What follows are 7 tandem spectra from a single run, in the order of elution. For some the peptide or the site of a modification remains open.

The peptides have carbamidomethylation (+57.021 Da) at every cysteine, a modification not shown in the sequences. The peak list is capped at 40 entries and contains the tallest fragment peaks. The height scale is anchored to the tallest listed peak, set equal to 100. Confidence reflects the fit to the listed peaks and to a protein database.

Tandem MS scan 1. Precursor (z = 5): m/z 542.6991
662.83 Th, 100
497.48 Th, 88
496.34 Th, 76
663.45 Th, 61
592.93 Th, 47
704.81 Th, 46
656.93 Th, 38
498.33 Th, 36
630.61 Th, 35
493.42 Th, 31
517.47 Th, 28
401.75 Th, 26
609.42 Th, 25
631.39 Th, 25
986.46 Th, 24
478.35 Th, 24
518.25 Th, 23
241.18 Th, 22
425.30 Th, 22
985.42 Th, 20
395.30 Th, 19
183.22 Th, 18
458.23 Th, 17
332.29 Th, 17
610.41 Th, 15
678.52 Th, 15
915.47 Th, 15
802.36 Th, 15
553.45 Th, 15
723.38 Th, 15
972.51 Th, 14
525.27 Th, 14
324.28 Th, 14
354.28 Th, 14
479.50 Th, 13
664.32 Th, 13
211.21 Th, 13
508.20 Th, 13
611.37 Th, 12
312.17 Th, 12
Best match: TPILAINPIDRPGEPENLHIADKGK picked at isotope +1
Assignment confidence: 0.55
Runners-up: TPILAINPIDRPGEPEN[Deamidated]LHIADKGK (0.10); TPILAIN[Deamidated]PIDRPGEPENLHIADKGK (0.05); TPILAINPIDR[Deamidated]PGEPENLHIADKGK (0.05)
Peak identities, assuming the first: 312.17: b3; 332.29: y3; 425.30: b4; 478.35: b5-H2O; 496.34: b5; 592.93: y16^3; 609.42: b6; 630.61: y17^3; 631.39: y6; 662.83: y18^3; 704.81: y13^2; 723.38: b7

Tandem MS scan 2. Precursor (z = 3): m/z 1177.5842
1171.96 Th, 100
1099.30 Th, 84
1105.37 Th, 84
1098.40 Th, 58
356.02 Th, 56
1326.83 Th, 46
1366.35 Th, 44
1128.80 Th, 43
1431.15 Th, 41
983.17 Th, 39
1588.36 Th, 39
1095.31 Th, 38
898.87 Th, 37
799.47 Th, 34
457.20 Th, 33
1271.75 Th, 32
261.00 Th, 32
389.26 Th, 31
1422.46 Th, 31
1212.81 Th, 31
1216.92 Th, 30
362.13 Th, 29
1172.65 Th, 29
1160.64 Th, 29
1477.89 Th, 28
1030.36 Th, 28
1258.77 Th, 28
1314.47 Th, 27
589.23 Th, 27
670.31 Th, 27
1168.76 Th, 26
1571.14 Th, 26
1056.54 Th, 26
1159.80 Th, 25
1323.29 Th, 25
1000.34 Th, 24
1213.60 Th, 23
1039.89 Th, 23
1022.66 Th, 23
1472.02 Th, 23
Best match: FAHTNVESLVN[Deamidated]EYDDNGEGIILFRPSHLTNK
Assignment confidence: 0.40
Runners-up: FAHTNVESLVNEYDDN[Deamidated]GEGIILFRPSHLTNK (0.30)
Too few site-determining ions to place the modification firmly.
Peak identities, assuming the first: 261.00: y2; 356.02: b3; 362.13: y3; 457.20: b4; 670.31: b6; 799.47: b7; 898.87: y16^2; 1095.31: y19^2; 1098.40: b10; 1099.30: y9; 1128.80: y30^3 or b30^3; 1159.80: y20^2 or b21^2; 1212.81: y10; 1216.92: y21^2 or b22^2; 1323.29: y23^2; 1366.35: y24^2; 1431.15: y25^2; 1472.02: y26-H2O^2 or y26-NH3^2; 1477.89: y13-H2O; 1588.36: y28^2

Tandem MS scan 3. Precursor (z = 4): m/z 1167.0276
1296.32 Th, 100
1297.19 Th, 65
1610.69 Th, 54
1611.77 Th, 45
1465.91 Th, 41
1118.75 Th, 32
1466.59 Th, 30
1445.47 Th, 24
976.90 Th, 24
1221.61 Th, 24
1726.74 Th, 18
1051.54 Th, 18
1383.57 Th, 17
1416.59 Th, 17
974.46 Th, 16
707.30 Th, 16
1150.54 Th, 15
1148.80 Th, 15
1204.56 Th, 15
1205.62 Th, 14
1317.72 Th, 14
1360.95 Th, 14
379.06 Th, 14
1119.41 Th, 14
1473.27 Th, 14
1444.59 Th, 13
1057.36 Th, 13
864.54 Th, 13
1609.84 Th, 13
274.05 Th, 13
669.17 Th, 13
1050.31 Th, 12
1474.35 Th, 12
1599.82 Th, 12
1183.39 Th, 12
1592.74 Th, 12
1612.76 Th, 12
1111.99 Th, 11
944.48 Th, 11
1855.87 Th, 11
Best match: SPAEVSDEELFLSADEGPAEPEEPADWQTYREDEHFICIR picked at isotope +1
Assignment confidence: 0.90
PTMs: only the fixed ones | Chemical formula: C203H295N51O74S
Peak identities: 864.54: y20^3; 944.48: b9; 974.46: y7; 1057.36: b10; 1118.75: y17^2; 1150.54: b22^2; 1183.39: y18^2; 1204.56: b11; 1296.32: y20^2; 1317.72: b12; 1360.95: y21^2; 1444.59: y23^2; 1473.27: y24^2; 1855.87: b18-H2O

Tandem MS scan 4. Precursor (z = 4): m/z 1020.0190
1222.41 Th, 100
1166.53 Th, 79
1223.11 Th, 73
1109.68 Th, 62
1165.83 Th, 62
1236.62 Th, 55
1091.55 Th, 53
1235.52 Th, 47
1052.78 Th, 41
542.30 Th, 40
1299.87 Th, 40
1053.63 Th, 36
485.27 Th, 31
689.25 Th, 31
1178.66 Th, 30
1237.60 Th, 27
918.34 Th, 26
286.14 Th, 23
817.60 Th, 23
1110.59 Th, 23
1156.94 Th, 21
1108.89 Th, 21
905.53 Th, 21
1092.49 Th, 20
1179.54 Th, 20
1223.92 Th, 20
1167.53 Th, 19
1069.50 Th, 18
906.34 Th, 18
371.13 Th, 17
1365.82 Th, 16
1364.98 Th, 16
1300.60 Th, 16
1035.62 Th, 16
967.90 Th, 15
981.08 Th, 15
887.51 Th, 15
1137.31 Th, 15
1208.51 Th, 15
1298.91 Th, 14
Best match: VAVN[Deamidated]GVQLHYQQTGEGDHAVLLLPGMLGSGETDFGPQLK
Assignment confidence: 0.35
Runners-up: VAVNGVQLHYQQTGEGDHAVLLLPGMLGSGETDFGPQLK picked at isotope +1 (0.30); VAVNGVQLHYQQ[Deamidated]TGEGDHAVLLLPGMLGSGETDFGPQLK (0.10); VAVNGVQLHYQ[Deamidated]QTGEGDHAVLLLPGMLGSGETDFGPQLK (0.10)
Peak identities, assuming the first: 371.13: y3-NH3; 485.27: y4; 542.30: y5; 689.25: y6; 817.60: y16^2; 887.51: y8-H2O; 905.53: y8; 967.90: b18^2; 1091.55: y10; 1092.49: y10 isotope; 1109.68: b21^2; 1166.53: b22^2; 1178.66: y11; 1179.54: y11 isotope; 1222.41: b23^2; 1235.52: y12; 1299.87: b25^2; 1364.98: b26^2

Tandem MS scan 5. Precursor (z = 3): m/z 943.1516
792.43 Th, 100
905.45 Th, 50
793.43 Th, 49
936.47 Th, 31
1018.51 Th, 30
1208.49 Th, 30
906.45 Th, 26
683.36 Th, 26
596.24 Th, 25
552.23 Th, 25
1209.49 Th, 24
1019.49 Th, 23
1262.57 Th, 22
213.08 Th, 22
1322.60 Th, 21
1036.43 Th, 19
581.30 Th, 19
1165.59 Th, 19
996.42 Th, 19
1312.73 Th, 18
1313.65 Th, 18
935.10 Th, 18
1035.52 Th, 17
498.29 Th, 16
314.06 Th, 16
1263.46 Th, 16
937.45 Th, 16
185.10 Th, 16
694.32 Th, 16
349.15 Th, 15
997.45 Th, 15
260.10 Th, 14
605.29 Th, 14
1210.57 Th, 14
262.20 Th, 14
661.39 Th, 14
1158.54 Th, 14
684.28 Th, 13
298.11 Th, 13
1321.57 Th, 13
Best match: TTIHVMPDTPDILLSRVN[Deamidated]QITMSDK picked at isotope +1
Assignment confidence: 0.55
Runners-up: TTIHVMPDTPDILLSRVNQ[Deamidated]ITMSDK picked at isotope +1 (0.30)
Peak identities, assuming the first: 185.10: b2-H2O; 262.20: y2; 298.11: b3-H2O; 349.15: y3; 552.23: b5; 581.30: y5; 661.39: b12^2; 683.36: b6; 684.28: b6 isotope; 694.32: y6; 792.43: y21^3; 996.42: b9; 997.45: b9 isotope; 1018.51: y9-H2O; 1019.49: y9-H2O isotope; 1036.43: y9; 1165.59: b21-NH3^2 or b21-H2O^2; 1208.49: b11; 1209.49: b11 isotope; 1262.57: y11-NH3; 1263.46: y11-NH3 isotope; 1312.73: y23^2; 1321.57: b12

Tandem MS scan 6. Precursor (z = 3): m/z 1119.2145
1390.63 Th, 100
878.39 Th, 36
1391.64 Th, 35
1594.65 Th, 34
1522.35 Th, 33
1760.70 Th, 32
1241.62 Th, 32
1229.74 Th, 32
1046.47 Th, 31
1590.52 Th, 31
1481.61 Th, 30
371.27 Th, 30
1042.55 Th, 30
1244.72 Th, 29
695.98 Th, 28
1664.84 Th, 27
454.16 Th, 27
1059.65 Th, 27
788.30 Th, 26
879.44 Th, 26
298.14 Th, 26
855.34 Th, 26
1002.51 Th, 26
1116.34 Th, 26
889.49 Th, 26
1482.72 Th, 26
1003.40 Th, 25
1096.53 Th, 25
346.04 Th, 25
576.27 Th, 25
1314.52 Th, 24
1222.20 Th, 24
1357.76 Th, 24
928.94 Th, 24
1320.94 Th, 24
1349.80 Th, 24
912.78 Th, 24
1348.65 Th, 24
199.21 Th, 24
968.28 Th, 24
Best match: LAQDDLHIMDSLELPTGDPQYLTELAHYR picked at isotope +1
Assignment confidence: 0.80
Peak identities: 454.16: b8^2; 695.98: y11^2; 788.30: y6; 878.39: a8; 889.49: y7; 928.94: y16-NH3^2 or y16-H2O^2; 1002.51: y8; 1348.65: b24^2; 1390.63: y11; 1391.64: y11 isotope; 1481.61: b13; 1482.72: b13 isotope; 1590.52: b28^2; 1594.65: b14; 1760.70: y15

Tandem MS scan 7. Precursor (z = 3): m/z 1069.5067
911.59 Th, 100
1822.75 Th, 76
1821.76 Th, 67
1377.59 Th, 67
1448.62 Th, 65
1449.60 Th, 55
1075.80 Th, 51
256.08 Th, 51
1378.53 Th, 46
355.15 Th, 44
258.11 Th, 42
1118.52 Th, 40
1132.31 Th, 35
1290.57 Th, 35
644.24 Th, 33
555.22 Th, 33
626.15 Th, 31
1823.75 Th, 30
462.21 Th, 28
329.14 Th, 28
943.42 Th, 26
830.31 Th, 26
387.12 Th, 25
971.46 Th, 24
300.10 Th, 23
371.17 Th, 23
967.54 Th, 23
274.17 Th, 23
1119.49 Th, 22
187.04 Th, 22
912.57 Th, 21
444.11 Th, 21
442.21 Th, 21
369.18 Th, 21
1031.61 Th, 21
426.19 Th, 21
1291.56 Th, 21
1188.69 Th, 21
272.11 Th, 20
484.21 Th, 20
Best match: DASVAEAWLIAQEPYLASGDFGHTVDSVEK picked at isotope +1
Assignment confidence: 0.50
Runners-up: DASVAEAWLIAQ[Deamidated]EPYLASGDFGHTVDSVEK (0.30)
Either deamidation, or the instrument picked a heavier isotope.
Peak identities, assuming the first: 187.04: b2; 256.08: b3-H2O; 258.11: y2-H2O; 274.17: b3; 355.15: b4-H2O; 426.19: b5-H2O; 444.11: b5; 462.21: y4; 555.22: b6-H2O; 626.15: b7-H2O; 644.24: b7; 830.31: b8; 911.59: y17^2; 943.42: b9; 971.46: y9; 1075.80: y20^2; 1118.52: y10; 1119.49: y10 isotope; 1132.31: y21^2; 1188.69: y22^2; 1290.57: y12; 1291.56: y12 isotope; 1377.59: y13; 1378.53: y13 isotope; 1448.62: y14; 1449.60: y14 isotope; 1821.76: y17; 1822.75: y17 isotope

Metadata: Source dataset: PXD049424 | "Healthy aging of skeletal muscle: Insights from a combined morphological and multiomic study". The analysed material came from Homo sapiens. Conditions of this sample: material: skeletal muscle biopsy; clinical group: healthy (no neuromuscular disorder); extract: whole tissue protein lysate, tryptic digest. Digestion: trypsin. The instrument was Orbitrap Fusion Lumos, and the fragmentation method was HCD. Low-resolution MS/MS; allow 0.5 m/z on fragment masses.